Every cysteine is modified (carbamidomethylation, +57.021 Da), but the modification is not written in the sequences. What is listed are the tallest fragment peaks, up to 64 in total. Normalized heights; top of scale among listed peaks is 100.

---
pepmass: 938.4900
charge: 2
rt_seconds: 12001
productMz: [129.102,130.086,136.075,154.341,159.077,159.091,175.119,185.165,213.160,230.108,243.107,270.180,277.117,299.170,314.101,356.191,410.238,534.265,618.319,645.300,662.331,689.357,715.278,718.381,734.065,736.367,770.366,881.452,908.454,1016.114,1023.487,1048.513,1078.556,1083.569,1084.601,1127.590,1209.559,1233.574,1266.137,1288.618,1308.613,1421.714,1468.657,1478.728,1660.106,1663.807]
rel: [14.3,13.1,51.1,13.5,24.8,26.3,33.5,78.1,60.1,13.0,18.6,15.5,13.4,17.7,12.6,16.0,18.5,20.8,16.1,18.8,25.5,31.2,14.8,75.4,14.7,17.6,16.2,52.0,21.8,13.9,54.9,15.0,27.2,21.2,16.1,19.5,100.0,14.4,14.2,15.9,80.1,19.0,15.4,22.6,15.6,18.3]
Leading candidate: VIGQGLVWDFVQSNWK (99%)
Calculated monoisotopic mass: 1874.9679 Da | Intensity explained: 51% | Cleavages seen: 10 of 15 | Protein match: Aminopeptidase N (ANPEP, P15144) | Organism: Homo sapiens | Neutral mass: 1874.965 Da
Peak assignments:
y1-H2O+	129.102
y1-NH3+	130.086
imm. W	159.091
a2+	185.165
b2+	213.160
int(GQG)	243.107
b3+	270.180
int(IGQ)	299.170
int(IGQG)	356.191
y4+	534.265
y5-NH3+	645.300
y5+	662.331
y7+	908.454
y8+	1023.487
y9+	1209.559
y10+	1308.613
y11+	1421.714
y12+	1478.728
y14+	1663.807

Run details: Biological source: Homo sapiens. Sample conditions: material: cultured cells; medium: RPMI 1640 with 10% fetal calf serum. The technique used to fragment the peptides was HCD.